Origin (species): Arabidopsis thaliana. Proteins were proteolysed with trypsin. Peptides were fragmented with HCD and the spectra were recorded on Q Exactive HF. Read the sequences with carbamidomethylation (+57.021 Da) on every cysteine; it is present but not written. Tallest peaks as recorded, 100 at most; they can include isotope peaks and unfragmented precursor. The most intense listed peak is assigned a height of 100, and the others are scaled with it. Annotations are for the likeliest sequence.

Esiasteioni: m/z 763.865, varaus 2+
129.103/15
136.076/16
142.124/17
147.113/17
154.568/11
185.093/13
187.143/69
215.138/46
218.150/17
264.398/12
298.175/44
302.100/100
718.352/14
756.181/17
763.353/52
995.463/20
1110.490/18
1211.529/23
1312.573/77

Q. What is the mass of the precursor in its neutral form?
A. Computed: 1525.715 Da. Method: (m/z − 1.00728) × 2.

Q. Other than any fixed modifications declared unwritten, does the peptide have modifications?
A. No.

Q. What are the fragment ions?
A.
ion	m/z
y1	147.113
y2	218.150
y6	718.352
y8	995.463
y9	1110.490
y10	1211.529
y11	1312.573
b2	215.138
y1-18	129.103
b3-18	298.175
a2	187.143
Imm-Y	136.076

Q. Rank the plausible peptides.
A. LTTTDNYEEELAK [99%]

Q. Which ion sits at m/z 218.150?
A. The peak at m/z 218.150 is the ion y2, which here means the last 2 residues (AK), charge 1+.

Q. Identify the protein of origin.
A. Ankyrin repeat domain-containing protein EMB506, chloroplastic (EMB506, Q9SQK3), residues 111 to 123; it is shared, with other genes numbering 1.